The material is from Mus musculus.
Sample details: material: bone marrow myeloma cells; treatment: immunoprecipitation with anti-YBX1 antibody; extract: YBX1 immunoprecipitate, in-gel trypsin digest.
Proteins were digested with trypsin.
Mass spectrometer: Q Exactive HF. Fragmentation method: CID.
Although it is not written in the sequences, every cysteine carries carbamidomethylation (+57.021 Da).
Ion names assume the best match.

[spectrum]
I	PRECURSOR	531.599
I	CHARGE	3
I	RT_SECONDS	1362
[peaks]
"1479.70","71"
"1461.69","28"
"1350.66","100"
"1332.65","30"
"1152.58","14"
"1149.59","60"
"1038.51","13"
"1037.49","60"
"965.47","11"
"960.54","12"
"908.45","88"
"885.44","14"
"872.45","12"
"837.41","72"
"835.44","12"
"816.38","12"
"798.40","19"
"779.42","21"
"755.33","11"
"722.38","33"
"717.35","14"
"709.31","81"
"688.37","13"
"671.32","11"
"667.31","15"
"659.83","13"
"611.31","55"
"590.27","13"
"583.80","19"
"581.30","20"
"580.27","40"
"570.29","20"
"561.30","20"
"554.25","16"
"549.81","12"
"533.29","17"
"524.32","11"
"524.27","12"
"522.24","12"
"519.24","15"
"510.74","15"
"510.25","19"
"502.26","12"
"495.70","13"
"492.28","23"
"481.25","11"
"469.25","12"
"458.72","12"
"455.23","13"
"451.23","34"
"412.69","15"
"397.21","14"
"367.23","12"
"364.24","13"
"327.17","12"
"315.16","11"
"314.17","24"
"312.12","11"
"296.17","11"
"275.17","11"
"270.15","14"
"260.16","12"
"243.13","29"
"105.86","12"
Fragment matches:
y3 +FER	451.23
y4 +E	580.27
y5 +E	709.31
y6 +K	837.41
y7 +A	908.45
y8 +E	1037.49
y8++	519.24
y10++ +AL	611.31
y11 +E	1350.66
y12 +E	1479.70
b2 +LE	243.13
y8-H2O++	510.25
y8-NH3++	510.74
y11-H2O	1332.65
y11-NH3++	667.31
y12-H2O	1461.69
EAL internal	314.17
Hits:
1) LEEALEAKEEFER [near certain, 99%]
Mods: none
Elemental formula: C69H109N17O26
Bonds covered: 9 of 12
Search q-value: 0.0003
Protein: Myosin-10 (Myh10, Q61879)
Protein positions: 1492-1504
Neutral mass: 1591.775 Da